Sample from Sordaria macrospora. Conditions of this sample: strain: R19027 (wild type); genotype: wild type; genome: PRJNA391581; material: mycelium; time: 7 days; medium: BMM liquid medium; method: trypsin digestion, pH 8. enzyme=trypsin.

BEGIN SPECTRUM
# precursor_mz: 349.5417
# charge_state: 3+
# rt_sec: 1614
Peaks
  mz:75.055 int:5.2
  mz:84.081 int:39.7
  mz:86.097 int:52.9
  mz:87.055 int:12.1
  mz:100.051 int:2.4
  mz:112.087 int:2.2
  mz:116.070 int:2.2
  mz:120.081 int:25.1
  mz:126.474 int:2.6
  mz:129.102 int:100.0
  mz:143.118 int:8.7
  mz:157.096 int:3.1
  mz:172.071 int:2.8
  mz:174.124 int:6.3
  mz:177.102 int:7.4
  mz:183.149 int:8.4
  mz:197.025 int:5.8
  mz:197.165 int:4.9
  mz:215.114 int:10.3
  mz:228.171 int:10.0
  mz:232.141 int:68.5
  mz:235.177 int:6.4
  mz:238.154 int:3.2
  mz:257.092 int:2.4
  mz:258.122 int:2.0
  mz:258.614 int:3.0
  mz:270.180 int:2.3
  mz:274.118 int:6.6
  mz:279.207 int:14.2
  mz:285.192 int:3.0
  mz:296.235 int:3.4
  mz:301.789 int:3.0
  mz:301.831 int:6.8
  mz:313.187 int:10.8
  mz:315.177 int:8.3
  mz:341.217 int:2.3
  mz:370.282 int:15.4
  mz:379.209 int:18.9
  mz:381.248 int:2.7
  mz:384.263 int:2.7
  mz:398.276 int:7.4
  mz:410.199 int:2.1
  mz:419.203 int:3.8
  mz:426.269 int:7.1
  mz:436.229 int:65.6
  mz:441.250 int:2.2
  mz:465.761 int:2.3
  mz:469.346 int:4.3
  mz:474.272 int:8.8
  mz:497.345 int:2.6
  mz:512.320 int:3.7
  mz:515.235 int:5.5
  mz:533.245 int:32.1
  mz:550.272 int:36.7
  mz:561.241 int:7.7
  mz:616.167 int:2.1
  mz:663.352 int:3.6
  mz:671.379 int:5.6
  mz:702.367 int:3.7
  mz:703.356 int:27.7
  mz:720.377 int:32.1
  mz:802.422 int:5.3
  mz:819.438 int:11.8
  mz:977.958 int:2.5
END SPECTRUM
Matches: {"VKVGINGFGR": "99%"}
PTMs: none
Calculated monoisotopic mass: 1045.6033 Da
Precursor error: +0.0 ppm
Cleavages seen: 8 of 9
Taxon: Sordaria macrospora
Fragment ions: y2 232.141, y3 379.209, y4 436.229, y5 550.272, y6 663.352, y7 720.377, y8 819.438, y9^2 474.272, b2 228.171, b4 384.263, b5 497.345, y2-NH3 215.114, y4-NH3 419.203, y5-NH3 533.245, y7-NH3 703.356, y8-NH3 802.422, y9-NH3^2 465.761, a5 469.346, internal VG-CO 129.102, internal VG 157.096, internal NG 172.071, internal VGI 270.180, internal KVG 285.192, internal KVGI 398.276, imm K-NH3 84.081, imm L/I 86.097, imm N 87.055, imm R-NH3 112.087, imm F 120.081